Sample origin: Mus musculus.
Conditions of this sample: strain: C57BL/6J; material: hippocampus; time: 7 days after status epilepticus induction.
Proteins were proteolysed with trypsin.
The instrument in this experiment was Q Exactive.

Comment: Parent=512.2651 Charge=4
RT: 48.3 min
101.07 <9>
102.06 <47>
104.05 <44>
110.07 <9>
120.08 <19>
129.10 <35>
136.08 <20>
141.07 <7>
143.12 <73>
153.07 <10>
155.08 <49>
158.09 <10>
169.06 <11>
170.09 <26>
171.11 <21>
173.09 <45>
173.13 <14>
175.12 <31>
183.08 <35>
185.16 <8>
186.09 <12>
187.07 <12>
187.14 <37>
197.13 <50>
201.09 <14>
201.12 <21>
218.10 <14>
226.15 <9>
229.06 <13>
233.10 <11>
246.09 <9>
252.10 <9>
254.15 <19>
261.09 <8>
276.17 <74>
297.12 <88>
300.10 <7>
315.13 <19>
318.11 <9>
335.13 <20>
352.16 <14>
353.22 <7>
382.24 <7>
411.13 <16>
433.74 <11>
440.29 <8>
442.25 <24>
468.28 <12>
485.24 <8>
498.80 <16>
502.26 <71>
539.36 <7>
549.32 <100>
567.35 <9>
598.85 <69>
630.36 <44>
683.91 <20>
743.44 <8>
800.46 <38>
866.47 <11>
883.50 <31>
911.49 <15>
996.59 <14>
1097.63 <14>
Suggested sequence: EANMEGIVTIM(+57.02)GLKPETR 20% or EANME(+57.02)GIVTIMGLKPETR 10% or EANM(+57.02)EGIVTIMGLKPETR 5%
Observed mass: 2045.031 Da
Annotation for the leading candidate:
ion	m/z
y1+	175.12
y2+	276.17
y4+	502.26
y5+	630.36
y6+	743.44
y7+	800.46
b2+	201.09
b3+	315.13
y1-NH3+	158.09
y4-NH3+	485.24
b2-H2O+	183.08
b3-H2O+	297.12
a1+	102.06
a2+	173.09
internal MEG-H2O	300.10
internal MEG	318.11
internal LKPE	468.28
immonium M	104.05